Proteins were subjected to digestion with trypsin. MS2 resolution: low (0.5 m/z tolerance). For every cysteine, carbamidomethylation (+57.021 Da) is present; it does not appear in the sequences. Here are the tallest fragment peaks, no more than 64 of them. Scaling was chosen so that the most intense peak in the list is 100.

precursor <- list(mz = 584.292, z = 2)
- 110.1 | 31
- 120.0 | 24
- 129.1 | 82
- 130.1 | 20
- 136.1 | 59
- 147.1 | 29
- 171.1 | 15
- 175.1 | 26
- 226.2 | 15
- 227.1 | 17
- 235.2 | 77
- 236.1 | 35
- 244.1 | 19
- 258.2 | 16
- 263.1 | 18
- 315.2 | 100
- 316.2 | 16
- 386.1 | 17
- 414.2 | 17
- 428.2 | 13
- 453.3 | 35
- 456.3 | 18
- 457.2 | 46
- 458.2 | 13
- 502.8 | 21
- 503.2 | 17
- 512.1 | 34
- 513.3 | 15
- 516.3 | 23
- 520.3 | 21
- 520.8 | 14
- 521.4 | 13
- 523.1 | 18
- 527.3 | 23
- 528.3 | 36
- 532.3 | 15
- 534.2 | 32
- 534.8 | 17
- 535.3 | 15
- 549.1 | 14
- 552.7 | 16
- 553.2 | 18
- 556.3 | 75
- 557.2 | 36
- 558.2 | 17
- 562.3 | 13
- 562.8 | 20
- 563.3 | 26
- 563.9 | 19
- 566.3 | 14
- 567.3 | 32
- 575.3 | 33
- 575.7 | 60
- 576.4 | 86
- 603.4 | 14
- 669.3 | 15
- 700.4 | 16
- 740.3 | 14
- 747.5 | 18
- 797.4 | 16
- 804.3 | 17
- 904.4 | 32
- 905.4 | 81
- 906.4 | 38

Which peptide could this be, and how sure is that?
SGPELQGAGHSK
P(correct): 95%

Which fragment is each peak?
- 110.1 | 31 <imm. H>
- 120.0 | 24 <?>
- 129.1 | 82 <y1-H2O>
- 130.1 | 20 <?>
- 136.1 | 59 <?>
- 147.1 | 29 <y1>
- 171.1 | 15 <?>
- 175.1 | 26 <?>
- 226.2 | 15 <?>
- 227.1 | 17 <?>
- 235.2 | 77 <?>
- 236.1 | 35 <?>
- 244.1 | 19 <?>
- 258.2 | 16 <?>
- 263.1 | 18 <?>
- 315.2 | 100 <?>
- 316.2 | 16 <?>
- 386.1 | 17 <?>
- 414.2 | 17 <?>
- 428.2 | 13 <y4>
- 453.3 | 35 <?>
- 456.3 | 18 <a5>
- 457.2 | 46 <?>
- 458.2 | 13 <?>
- 502.8 | 21 <?>
- 503.2 | 17 <?>
- 512.1 | 34 <y10++>
- 513.3 | 15 <?>
- 516.3 | 23 <?>
- 520.3 | 21 <?>
- 520.8 | 14 <?>
- 521.4 | 13 <?>
- 523.1 | 18 <?>
- 527.3 | 23 <?>
- 528.3 | 36 <?>
- 532.3 | 15 <?>
- 534.2 | 32 <?>
- 534.8 | 17 <?>
- 535.3 | 15 <?>
- 549.1 | 14 <?>
- 552.7 | 16 <?>
- 553.2 | 18 <?>
- 556.3 | 75 <y6>
- 557.2 | 36 <y6 isotope>
- 558.2 | 17 <?>
- 562.3 | 13 <?>
- 562.8 | 20 <?>
- 563.3 | 26 <?>
- 563.9 | 19 <?>
- 566.3 | 14 <?>
- 567.3 | 32 <?>
- 575.3 | 33 <parent-H2O++>
- 575.7 | 60 <?>
- 576.4 | 86 <?>
- 603.4 | 14 <?>
- 669.3 | 15 <b7>
- 700.4 | 16 <?>
- 740.3 | 14 <b8>
- 747.5 | 18 <?>
- 797.4 | 16 <y8 or b9>
- 804.3 | 17 <?>
- 904.4 | 32 <?>
- 905.4 | 81 <?>
- 906.4 | 38 <?>

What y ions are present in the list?
y1, y4, y6 and y10.

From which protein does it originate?
Neuroblast differentiation-associated protein AHNAK (AHNAK, Q09666), residues 232 to 243.

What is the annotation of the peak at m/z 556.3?
The ion y6 accounts for m/z 556.3: the last 6 residues (GAGHSK), charge 1+.

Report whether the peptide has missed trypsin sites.
None were missed.